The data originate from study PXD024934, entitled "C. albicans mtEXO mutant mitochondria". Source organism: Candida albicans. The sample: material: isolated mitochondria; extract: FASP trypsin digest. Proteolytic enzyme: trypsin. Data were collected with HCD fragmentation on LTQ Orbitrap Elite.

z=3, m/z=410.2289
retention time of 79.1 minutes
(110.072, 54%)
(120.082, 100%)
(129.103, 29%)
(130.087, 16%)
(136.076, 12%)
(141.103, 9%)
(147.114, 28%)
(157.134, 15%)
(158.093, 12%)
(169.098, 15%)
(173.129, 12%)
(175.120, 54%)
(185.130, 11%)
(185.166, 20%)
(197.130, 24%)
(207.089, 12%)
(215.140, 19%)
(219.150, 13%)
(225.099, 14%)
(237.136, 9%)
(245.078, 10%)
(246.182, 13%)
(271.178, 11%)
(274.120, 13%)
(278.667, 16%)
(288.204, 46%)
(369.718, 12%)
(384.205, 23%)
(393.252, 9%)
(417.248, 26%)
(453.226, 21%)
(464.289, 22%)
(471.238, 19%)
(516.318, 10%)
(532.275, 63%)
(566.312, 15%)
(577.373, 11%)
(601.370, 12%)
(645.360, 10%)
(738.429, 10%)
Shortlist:
  FVHSLIDEIR (99%)
PTMs: none
Elemental formula: C56H89N15O16
Monoisotopic mass: 1227.6612 Da
Precursor error: +3.0 ppm
Assignments: immonium F at 120.082; y4 at 532.275; y1 at 175.120; immonium H at 110.072; y2 at 288.204; y3 at 417.248; b3 at 384.205; b4-H2O at 453.226; b4 at 471.238; b5-H2O at 566.312; internal HS at 225.099; a2 at 219.150; internal HS-H2O at 207.089; y1-NH3 at 158.093; y2-NH3 at 271.178; y5 at 645.360; internal DE at 245.078; internal VH at 237.136